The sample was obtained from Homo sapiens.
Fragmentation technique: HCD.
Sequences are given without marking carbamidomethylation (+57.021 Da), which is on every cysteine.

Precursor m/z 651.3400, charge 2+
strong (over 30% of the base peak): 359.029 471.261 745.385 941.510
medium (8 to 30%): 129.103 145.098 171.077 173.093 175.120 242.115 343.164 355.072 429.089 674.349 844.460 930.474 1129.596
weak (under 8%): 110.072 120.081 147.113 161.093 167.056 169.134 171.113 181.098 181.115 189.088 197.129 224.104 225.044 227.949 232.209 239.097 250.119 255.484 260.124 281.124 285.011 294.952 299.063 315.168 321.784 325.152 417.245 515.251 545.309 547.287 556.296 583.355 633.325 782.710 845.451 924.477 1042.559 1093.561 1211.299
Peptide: TASTPVAEQIER
Match confidence: 99%
Source protein: Drebrin (DBN1, Q16643) | Order not fixed by the main ion series: T1-A2, I10-E11
Peak identities:
y1: 175.120
y3: 417.245
y4: 545.309
y5: 674.349
y6: 745.385
y7: 844.460
y8: 941.510
y8^2+: 471.261
y9: 1042.559
y10: 1129.596
b2: 173.093
b3: 260.124
y8-NH3: 924.477
y10-H2O^2+: 556.296
b3-H2O: 242.115
b4-H2O: 343.164
a2: 145.098
int ST-CO: 161.093
int PV-CO: 169.134
int ST-H2O: 171.077
int VA: 171.113
int ST: 189.088
int PV: 197.129